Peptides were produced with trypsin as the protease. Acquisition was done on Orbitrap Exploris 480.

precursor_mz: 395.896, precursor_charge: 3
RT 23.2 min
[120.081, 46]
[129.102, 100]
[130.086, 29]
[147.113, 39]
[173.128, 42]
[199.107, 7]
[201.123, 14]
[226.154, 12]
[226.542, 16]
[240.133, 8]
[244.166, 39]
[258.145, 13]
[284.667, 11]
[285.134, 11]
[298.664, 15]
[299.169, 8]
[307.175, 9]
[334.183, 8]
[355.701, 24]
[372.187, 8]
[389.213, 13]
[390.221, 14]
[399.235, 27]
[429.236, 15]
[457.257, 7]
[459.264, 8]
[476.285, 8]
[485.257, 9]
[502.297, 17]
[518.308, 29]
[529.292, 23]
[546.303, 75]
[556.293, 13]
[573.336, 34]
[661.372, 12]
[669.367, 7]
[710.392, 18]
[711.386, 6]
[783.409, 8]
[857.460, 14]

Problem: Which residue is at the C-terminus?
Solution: That is lysine (K).

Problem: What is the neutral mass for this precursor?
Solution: Take the m/z, subtract 1.00728, multiply what remains by 3, and you get 1184.666 Da.

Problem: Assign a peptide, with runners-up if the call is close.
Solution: KSIFHALNQK [99%]

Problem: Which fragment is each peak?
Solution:
* 120.081 = imm. F
* 129.102 = y(1)-H2O+
* 130.086 = y(1)-NH3+
* 147.113 = y(1)+
* 173.128 = internal SI-CO
* 199.107 = b(2)-NH3+
* 201.123 = internal SI
* 258.145 = y(2)-NH3+
* 285.134 = internal FH
* 298.664 = b(5)-NH3++
* 299.169 = internal ALN
* 307.175 = b(5)++
* 334.183 = b(6)-NH3++
* 355.701 = y(6)++
* 372.187 = y(3)-NH3+
* 389.213 = y(3)+
* 390.221 = prec-NH3+++
* 399.235 = b(7)++
* 429.236 = y(7)++
* 476.285 = b(4)+
* 502.297 = y(4)+
* 529.292 = y(9)++
* 573.336 = y(5)+
* 710.392 = y(6)+
* 857.460 = y(7)+